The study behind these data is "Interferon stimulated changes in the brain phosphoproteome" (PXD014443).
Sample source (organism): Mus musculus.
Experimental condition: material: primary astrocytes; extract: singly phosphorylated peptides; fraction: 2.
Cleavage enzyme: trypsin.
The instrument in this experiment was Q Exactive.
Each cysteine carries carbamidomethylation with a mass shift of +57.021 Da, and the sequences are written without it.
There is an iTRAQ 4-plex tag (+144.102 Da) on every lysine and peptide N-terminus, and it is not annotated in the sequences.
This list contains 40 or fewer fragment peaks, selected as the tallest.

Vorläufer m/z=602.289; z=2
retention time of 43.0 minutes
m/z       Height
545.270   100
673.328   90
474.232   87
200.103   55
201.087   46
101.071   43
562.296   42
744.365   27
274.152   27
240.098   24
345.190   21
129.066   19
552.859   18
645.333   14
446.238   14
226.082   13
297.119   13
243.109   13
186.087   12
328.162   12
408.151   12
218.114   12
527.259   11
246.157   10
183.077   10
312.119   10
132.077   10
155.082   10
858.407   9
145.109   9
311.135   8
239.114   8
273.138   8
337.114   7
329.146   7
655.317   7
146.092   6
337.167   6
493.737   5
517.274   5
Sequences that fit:
  EAEAQANQQA (confidence 99%)
Modified residues: only the fixed ones
Theoretical neutral mass: 1202.5649 Da
Cleavages seen: 8 of 9
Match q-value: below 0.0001
Taxon: Mus musculus
Order taken from the database: Q9-A10
Ion assignments: 218.114 y(2); 274.152 b(1); 345.190 b(2); 474.232 b(3); 545.270 b(4); 673.328 b(5); 744.365 b(6); 858.407 b(7); 200.103 y(2)-H2O; 201.087 y(2)-NH3; 328.162 y(3)-H2O; 329.146 y(3)-NH3; 527.259 b(4)-H2O; 655.317 b(5)-H2O; 246.157 a(1); 446.238 a(3); 517.274 a(4); 645.333 a(5); 186.087 internal AN; 243.109 internal NQ; 101.071 imm Q; 145.109 cleaved tag